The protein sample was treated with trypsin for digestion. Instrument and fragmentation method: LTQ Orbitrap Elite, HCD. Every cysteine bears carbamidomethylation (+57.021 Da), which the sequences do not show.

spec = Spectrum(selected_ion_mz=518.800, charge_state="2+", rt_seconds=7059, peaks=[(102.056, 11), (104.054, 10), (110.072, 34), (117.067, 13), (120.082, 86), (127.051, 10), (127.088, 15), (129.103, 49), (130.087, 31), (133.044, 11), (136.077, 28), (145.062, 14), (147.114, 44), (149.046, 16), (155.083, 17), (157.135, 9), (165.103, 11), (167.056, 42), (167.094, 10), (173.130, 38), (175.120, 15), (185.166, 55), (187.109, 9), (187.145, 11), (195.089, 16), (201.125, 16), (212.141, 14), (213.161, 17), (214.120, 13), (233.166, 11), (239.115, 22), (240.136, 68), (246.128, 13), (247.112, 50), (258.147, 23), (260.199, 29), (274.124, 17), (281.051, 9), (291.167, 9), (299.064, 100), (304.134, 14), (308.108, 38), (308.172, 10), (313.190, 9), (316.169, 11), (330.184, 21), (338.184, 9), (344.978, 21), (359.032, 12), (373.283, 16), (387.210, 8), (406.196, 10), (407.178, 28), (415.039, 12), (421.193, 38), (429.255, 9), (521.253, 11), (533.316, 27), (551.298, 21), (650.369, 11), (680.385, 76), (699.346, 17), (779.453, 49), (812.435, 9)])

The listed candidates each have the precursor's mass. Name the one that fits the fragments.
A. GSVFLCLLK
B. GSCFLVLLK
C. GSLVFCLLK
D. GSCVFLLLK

Chosen: C (GSLVFCLLK). Ion types: b and y; matched: 5 for A, 4 for B, 8 for C and 4 for D.

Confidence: 99%
Marked peaks: y1 at 147.11, y2 at 260.20, y3 at 373.28, y4 at 533.32, y5 at 680.39, y6 at 779.45, b2 at 145.06, b3 at 258.15, y1-H2O at 129.10, y1-NH3 at 130.09, b2-H2O at 127.05, b3-H2O at 240.14, a2 at 117.07, internal CLL at 387.21, internal VFC at 407.18, internal FCL at 421.19, imm F at 120.08, imm C(cam) at 133.04